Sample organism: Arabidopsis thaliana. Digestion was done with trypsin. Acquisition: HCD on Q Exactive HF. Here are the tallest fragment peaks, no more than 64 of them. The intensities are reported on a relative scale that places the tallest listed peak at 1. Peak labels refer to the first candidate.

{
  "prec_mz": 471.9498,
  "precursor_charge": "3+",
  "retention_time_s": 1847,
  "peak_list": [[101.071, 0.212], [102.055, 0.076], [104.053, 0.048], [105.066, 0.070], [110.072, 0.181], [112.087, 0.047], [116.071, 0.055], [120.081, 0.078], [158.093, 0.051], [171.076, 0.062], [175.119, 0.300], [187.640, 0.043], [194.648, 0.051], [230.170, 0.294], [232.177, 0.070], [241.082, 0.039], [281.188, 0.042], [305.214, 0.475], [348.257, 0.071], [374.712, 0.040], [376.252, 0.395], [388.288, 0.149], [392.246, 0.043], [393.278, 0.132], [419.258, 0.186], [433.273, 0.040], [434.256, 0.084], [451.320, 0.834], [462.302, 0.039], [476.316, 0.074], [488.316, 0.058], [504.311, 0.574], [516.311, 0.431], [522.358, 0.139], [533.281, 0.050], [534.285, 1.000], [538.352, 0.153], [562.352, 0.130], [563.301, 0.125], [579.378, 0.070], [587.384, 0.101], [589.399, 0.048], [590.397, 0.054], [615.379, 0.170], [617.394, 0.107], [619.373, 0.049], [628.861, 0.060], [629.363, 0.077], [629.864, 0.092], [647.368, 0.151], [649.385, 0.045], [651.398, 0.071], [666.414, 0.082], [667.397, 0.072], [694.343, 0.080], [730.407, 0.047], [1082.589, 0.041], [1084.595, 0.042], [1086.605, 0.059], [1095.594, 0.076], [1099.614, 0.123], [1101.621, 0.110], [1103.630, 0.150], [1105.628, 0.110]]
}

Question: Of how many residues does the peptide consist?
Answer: 7 residues.

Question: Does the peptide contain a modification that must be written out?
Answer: Yes: a TMTpro tag on the N-terminus and a TMTpro tag on K7.

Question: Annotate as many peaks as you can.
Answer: 451.320: y1 +K(tmtpro), 579.378: y2 +Q, 666.414: y3 +S, 419.258: b1 +(tmtpro)-N, 534.285: b2 +D, 647.368: b3 +L, 562.352: y2-NH3, 649.385: y3-NH3, 629.363: b3-H2O, 730.407: b4-H2O, 619.373: a3, 101.071: Q immonium, 305.214: whole tag

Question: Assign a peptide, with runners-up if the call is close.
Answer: (tmtpro)-NDLTSQK(tmtpro)
Confidence: high
Other possibilities: n/a

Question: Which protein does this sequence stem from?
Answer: Ras-related protein RABD2b (RABD2B, Q9FPJ4), residues 123 to 129.